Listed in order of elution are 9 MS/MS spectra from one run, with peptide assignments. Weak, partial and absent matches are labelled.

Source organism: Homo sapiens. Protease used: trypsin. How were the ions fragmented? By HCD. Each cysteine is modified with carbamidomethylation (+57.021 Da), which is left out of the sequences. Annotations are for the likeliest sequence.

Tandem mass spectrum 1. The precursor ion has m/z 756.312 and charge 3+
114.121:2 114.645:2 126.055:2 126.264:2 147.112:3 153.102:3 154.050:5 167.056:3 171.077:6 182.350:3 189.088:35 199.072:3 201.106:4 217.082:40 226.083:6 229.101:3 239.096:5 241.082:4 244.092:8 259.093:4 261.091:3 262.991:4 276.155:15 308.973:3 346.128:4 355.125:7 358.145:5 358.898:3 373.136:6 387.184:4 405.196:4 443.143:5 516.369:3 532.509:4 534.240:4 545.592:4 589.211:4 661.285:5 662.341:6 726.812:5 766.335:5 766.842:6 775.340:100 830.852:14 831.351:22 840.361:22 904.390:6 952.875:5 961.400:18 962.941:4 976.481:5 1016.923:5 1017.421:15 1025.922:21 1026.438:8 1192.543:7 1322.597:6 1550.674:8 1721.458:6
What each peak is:
| m/z | ion |
|---|---|
| 147.112 | y1 +K |
| 276.155 | y2 +E |
| 405.196 | y3 +E |
| 534.240 | y4 +E |
| 662.341 | y5 +K |
| 1192.543 | y10 |
| 661.285 | y11++ +E |
| 726.812 | y12++ +M |
| 775.340 | y13++ +P |
| 904.390 | y15++ +EE |
| 961.400 | y16++ +N |
| 1025.922 | y17++ +E |
| 217.082 | b2 +SE |
| 346.128 | b3 +E |
| 589.211 | b5 +NE |
| 387.184 | y3-H2O |
| 766.335 | y13-H2O++ |
| 830.852 | y14-H2O++ |
| 831.351 | y14-NH3++ |
| 952.875 | y16-NH3++ |
| 1016.923 | y17-H2O++ |
| 1017.421 | y17-NH3++ |
| 199.072 | b2-H2O |
| 443.143 | b4-NH3 |
| 189.088 | a2 |
| 201.106 | int(PM-CO) |
| 226.083 | int(EN-H2O) |
| 229.101 | int(PM) |
| 241.082 | int(EE-H2O) |
| 244.092 | int(EN) |
| 259.093 | int(EE) |
| 261.091 | int(ME) |
| 355.125 | int(EEN-H2O) |
| 358.145 | int(EPM) |
| 373.136 | int(EEN) |
| 766.842 | y13-H2O++ isotope |
Candidate: SEENEEPMETDQN(deam)AKEEEK
Estimated confidence: 50%
Other candidates: SEENEEPMETDQ(deam)NAKEEEK (45%)
These differ only in where the modification sits.
Source protein: Heat shock 70 kDa protein 4 (HSPA4, P34932)
Observed mass: 2265.914 Da

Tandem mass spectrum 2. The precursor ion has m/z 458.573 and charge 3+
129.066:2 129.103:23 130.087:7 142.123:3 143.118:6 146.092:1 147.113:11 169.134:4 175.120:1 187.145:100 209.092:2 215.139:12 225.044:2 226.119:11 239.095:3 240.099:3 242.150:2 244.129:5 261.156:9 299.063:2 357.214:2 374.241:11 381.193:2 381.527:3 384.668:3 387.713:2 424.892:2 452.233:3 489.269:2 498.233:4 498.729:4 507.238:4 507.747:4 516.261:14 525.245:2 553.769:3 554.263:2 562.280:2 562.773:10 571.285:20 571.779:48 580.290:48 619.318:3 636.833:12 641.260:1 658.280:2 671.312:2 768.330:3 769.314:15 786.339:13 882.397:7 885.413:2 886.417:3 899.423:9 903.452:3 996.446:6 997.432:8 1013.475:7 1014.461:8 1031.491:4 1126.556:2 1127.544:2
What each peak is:
| m/z | ion |
|---|---|
| 147.113 | y1 +K |
| 261.156 | y2 +N |
| 374.241 | y3 +L |
| 489.269 | y4 +D |
| 387.713 | y6++ +RE |
| 903.452 | y7 +E |
| 452.233 | y7++ |
| 516.261 | y8++ +Q |
| 580.290 | y9++ +Q |
| 636.833 | y10++ +L |
| 424.892 | y10+++ |
| 215.139 | b2 +TL |
| 129.103 | y1-H2O |
| 130.087 | y1-NH3 |
| 244.129 | y2-NH3 |
| 357.214 | y3-NH3 |
| 507.747 | y8-NH3++ |
| 571.285 | y9-H2O++ |
| 571.779 | y9-NH3++ |
| 187.145 | a2 |
| 242.150 | int(LQ) |
Candidate: TLQQEREDLNK
Estimated confidence: 99%
Other candidates: none
Source protein: Serine/threonine-protein kinase MRCK alpha (CDC42BPA, Q5VT25)
Observed mass: 1372.697 Da

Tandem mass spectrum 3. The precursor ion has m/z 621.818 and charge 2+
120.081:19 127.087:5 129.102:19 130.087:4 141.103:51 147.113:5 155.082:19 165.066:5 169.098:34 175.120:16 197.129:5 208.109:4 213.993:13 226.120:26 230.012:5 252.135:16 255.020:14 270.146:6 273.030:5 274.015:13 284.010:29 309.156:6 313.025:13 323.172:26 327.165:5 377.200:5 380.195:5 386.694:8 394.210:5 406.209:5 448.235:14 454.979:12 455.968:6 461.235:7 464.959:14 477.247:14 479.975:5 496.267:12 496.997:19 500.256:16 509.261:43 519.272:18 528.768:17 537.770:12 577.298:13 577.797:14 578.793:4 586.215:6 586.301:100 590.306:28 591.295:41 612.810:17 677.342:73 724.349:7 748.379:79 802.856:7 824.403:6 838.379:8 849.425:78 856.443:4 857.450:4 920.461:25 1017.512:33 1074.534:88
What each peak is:
| m/z | ion |
|---|---|
| 175.120 | y1 +R |
| 377.200 | y3 +AM |
| 448.235 | y4 +A |
| 519.272 | y5 +A |
| 590.306 | y6 +A |
| 677.342 | y7 +S |
| 748.379 | y8 +A |
| 849.425 | y9 +T |
| 920.461 | y10 +A |
| 1017.512 | y11 +P |
| 509.261 | y11++ |
| 1074.534 | y12 +G |
| 537.770 | y12++ |
| 586.301 | y13++ +P |
| 169.098 | b2 +AP |
| 226.120 | b3 +G |
| 323.172 | b4 +P |
| 394.210 | b5 +A |
| 500.256 | y11-H2O++ |
| 528.768 | y12-H2O++ |
| 577.298 | y13-H2O++ |
| 208.109 | b3-H2O |
| 477.247 | b6-H2O |
| 141.103 | a2 |
| 612.810 | precursor-H2O++ |
| 127.087 | int(PG-CO) |
| 155.082 | int(PG) |
| 252.135 | int(PGP) |
| 270.146 | int(PAT) |
| 327.165 | int(GPAT) |
| 577.797 | y13-H2O++ isotope |
Candidate: APGPATASAAAAMR
Estimated confidence: 99%
Other candidates: none
Source protein: Kinesin-like protein KIF7 (KIF7, Q2M1P5)
Observed mass: 1241.621 Da

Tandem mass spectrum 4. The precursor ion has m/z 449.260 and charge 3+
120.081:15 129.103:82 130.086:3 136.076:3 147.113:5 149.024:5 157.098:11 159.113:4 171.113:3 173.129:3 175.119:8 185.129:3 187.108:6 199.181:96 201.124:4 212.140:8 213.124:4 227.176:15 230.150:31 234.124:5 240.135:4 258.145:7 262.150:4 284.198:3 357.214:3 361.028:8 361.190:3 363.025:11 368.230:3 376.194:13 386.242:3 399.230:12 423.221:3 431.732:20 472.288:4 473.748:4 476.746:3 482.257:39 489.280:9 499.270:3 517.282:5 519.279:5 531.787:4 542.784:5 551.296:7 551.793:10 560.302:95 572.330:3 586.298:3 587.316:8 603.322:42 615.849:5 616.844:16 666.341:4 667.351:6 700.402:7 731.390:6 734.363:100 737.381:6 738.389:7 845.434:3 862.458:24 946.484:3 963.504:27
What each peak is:
| m/z | ion |
|---|---|
| 175.119 | y1 +R |
| 262.150 | y2 +S |
| 376.194 | y3 +N |
| 489.280 | y4 +I |
| 603.322 | y5 +N |
| 734.363 | y6 +M |
| 862.458 | y7 +K |
| 431.732 | y7++ |
| 963.504 | y8 +T |
| 482.257 | y8++ |
| 531.787 | y9++ +V |
| 560.302 | y10++ +G |
| 616.844 | y11++ +I |
| 227.176 | b2 +LI |
| 284.198 | b3 +G |
| 586.298 | y5-NH3 |
| 845.434 | y7-NH3 |
| 423.221 | y7-NH3++ |
| 946.484 | y8-NH3 |
| 473.748 | y8-NH3++ |
| 551.296 | y10-H2O++ |
| 551.793 | y10-NH3++ |
| 199.181 | a2 |
| 129.103 | int(GV-CO) |
| 157.098 | int(GV) |
| 171.113 | int(IG) |
| 173.129 | int(VT-CO) |
| 201.124 | int(VT) |
| 212.140 | int(TK-H2O) |
| 230.150 | int(TK) |
| 240.135 | int(GVT-H2O) |
| 258.145 | int(GVT) |
| 361.190 | int(TKM) |
| 386.242 | int(GVTK) |
Candidate: LIGVTKMNINSR
Estimated confidence: 99%
Other candidates: none
Source protein: Protein FAM167A (FAM167A, Q96KS9)
Observed mass: 1344.758 Da

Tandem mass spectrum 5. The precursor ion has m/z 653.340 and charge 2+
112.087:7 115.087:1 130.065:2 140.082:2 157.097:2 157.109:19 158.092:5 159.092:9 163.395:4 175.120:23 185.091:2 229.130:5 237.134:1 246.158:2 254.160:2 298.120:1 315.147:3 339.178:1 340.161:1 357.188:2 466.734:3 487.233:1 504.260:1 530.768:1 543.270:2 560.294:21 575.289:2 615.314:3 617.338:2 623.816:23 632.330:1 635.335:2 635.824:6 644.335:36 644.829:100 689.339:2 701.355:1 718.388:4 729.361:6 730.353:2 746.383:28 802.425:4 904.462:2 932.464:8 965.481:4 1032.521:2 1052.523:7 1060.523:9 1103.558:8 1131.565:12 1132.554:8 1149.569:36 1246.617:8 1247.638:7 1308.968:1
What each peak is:
| m/z | ion |
|---|---|
| 175.120 | y1 +R |
| 246.158 | y2 +A |
| 560.294 | y4 +WQ |
| 689.339 | y5 +E |
| 802.425 | y6 +L |
| 965.481 | y7 +Y |
| 1052.523 | y8 +S |
| 1149.569 | y9 +P |
| 575.289 | y9++ |
| 254.160 | b2 +RP |
| 504.260 | b4 +SY |
| 617.338 | b5 +L |
| 746.383 | b6 +E |
| 932.464 | b7 +W |
| 466.734 | b7++ |
| 1060.523 | b8 +Q |
| 530.768 | b8++ |
| 1131.565 | b9 +A |
| 157.109 | y1-H2O |
| 158.092 | y1-NH3 |
| 229.130 | y2-NH3 |
| 357.188 | y3-NH3 |
| 543.270 | y4-NH3 |
| 1132.554 | y9-NH3 |
| 237.134 | b2-NH3 |
| 487.233 | b4-NH3 |
| 729.361 | b6-NH3 |
| 718.388 | a6 |
| 1103.558 | a9 |
| 644.335 | precursor-H2O++ |
| 644.829 | precursor-NH3++ |
| 157.097 | int(PS-CO) |
| 185.091 | int(PS) |
| 315.147 | int(WQ) |
| 112.087 | immonium R-NH3 |
| 159.092 | immonium W |
Candidate: RPSYLEWQAR
Estimated confidence: 99%
Other candidates: none
Source protein: Protein FAM167A (FAM167A, Q96KS9)
Observed mass: 1304.665 Da

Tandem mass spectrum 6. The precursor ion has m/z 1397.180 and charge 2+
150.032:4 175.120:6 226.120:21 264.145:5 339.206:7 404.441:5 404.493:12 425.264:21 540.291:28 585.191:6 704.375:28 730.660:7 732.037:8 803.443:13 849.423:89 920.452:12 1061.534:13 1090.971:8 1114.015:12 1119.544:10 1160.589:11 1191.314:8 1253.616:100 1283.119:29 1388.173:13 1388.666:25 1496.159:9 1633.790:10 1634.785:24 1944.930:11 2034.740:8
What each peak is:
| m/z | ion |
|---|---|
| 175.120 | y1 +R |
| 425.264 | y3 +HL |
| 540.291 | y4 +D |
| 849.423 | y7 +PPD |
| 920.452 | y8 +A |
| 1119.544 | y11 +GAA |
| 1114.015 | y22++ |
| 1283.119 | y25++ +PQI |
| 704.375 | b6 |
| 803.443 | b7 +V |
| 1061.534 | b9 +EE |
| 1160.589 | b10 +V |
| 1944.930 | b20 |
| 1388.173 | precursor-H2O++ |
| 1388.666 | precursor-NH3++ |
| 226.120 | int(PQ) |
| 339.206 | int(PQI) |
Candidate: (ac)-SVPQIHVEEVGAEEGAGAAAPPDDHLR
Estimated confidence: 90%
Other candidates: none
Source protein: Protein FAM167A (FAM167A, Q96KS9)
Observed mass: 2792.345 Da

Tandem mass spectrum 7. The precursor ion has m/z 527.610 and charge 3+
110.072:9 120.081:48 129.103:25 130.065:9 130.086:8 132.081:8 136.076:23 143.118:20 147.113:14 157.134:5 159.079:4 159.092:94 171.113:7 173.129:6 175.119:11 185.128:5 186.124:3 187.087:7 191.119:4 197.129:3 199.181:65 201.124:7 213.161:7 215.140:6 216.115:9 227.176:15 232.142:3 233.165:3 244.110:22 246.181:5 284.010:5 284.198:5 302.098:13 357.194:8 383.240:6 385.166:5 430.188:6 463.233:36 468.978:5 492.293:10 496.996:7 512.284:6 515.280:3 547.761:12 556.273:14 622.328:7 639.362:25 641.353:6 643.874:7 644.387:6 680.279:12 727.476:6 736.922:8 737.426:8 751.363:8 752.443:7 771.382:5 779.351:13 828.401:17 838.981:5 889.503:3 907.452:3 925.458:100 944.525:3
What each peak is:
| m/z | ion |
|---|---|
| 147.113 | y1 +K |
| 246.181 | y2 +V |
| 383.240 | y3 +H |
| 512.284 | y4 +E |
| 771.382 | y6 +MQ |
| 828.401 | y7 +G |
| 925.458 | y8 +P |
| 463.233 | y8++ |
| 556.273 | y9++ +W |
| 227.176 | b2 +LL |
| 284.198 | b3 +G |
| 129.103 | y1-H2O |
| 130.086 | y1-NH3 |
| 622.328 | y5-H2O |
| 907.452 | y8-H2O |
| 547.761 | y9-NH3++ |
| 199.181 | a2 |
| 143.118 | int(LG-CO) |
| 171.113 | int(LG) |
| 216.115 | int(GW-CO) |
| 244.110 | int(GW) |
| 357.194 | int(LGW) |
| 430.188 | int(GWW) |
| 680.279 | int(PGMQEH) |
| 110.072 | immonium H |
| 159.092 | immonium W |
Candidate: LLGWWPGMQEHVK
Estimated confidence: 99%
Other candidates: none
Source protein: Protein NYNRIN (NYNRIN, Q9P2P1)
Observed mass: 1579.808 Da

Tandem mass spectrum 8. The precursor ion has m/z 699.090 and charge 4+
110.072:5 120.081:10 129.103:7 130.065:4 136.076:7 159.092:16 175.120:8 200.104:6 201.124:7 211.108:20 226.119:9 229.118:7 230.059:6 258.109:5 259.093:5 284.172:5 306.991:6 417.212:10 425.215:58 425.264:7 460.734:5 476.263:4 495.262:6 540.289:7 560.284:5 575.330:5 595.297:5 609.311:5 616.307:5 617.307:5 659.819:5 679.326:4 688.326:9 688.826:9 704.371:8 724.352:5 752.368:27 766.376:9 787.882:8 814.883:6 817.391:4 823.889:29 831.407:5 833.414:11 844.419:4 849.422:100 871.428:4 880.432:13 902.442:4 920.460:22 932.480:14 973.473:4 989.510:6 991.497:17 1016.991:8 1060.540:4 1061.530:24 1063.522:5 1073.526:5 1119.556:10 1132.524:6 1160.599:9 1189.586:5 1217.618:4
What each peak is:
| m/z | ion |
|---|---|
| 175.120 | y1 +R |
| 425.264 | y3 +HL |
| 540.289 | y4 +D |
| 752.368 | y6 +PD |
| 849.422 | y7 +P |
| 425.215 | y7++ |
| 920.460 | y8 +A |
| 460.734 | y8++ |
| 991.497 | y9 +A |
| 1119.556 | y11 +GA |
| 560.284 | y11++ |
| 688.826 | y14++ +EGA |
| 817.391 | y17++ +GAE |
| 229.118 | b2 +(ac)-SV |
| 704.371 | b6 |
| 932.480 | b8 +VE |
| 1061.530 | b9 +E |
| 1160.599 | b10 +V |
| 1217.618 | b11 +G |
| 609.311 | b11++ |
| 831.407 | y7-H2O |
| 902.442 | y8-H2O |
| 973.473 | y9-H2O |
| 211.108 | b2-H2O |
| 201.124 | a2 |
| 200.104 | int(AGA) |
| 226.119 | int(PQ) |
| 258.109 | int(GAE) |
| 259.093 | int(EE) |
| 476.263 | int(PQIH) |
| 575.330 | int(PQIHV) |
| 110.072 | immonium H |
Candidate: (ac)-SVPQIHVEEVGAEEGAGAAAPPDDHLR
Estimated confidence: 98%
Other candidates: none
Source protein: Protein FAM167A (FAM167A, Q96KS9)
Observed mass: 2792.331 Da

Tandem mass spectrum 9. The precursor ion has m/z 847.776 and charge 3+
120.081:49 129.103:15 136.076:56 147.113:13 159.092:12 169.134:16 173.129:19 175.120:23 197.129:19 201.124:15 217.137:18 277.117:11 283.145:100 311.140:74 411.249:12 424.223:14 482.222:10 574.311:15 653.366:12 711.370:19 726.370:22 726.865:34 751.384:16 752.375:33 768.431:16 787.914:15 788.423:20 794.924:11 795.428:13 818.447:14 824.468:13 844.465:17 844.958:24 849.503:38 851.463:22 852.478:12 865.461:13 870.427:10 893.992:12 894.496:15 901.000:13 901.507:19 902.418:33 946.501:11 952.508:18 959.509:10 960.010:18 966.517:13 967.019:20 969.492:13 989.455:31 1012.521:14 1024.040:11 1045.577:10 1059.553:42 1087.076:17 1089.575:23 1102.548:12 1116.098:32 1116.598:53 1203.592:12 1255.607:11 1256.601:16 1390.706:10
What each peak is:
| m/z | ion |
|---|---|
| 175.120 | y1 +R |
| 411.249 | y3 +VH |
| 574.311 | y4 +Y |
| 711.370 | y5 +H |
| 824.468 | y6 +L |
| 952.508 | y7 +Q |
| 1089.575 | y8 +H |
| 1390.706 | y11 +DSV |
| 787.914 | y13++ +AI |
| 844.465 | y14++ +I |
| 893.992 | y15++ +V |
| 959.509 | y16++ +M |
| 1024.040 | y17++ +E |
| 1059.553 | y18++ +A |
| 1116.098 | y19++ +L |
| 311.140 | b2 +FY |
| 424.223 | b3 +L |
| 283.145 | a2 |
| 120.081 | immonium F |
| 136.076 | immonium Y |
| 788.423 | y13++ isotope |
| 894.496 | y15++ isotope |
| 960.010 | y16++ isotope |
| 1116.598 | y19++ isotope |
Candidate: FYLAEMVIAIDSVHQLHYVHR
Estimated confidence: 90%
Other candidates: none
Observed mass: 2540.306 Da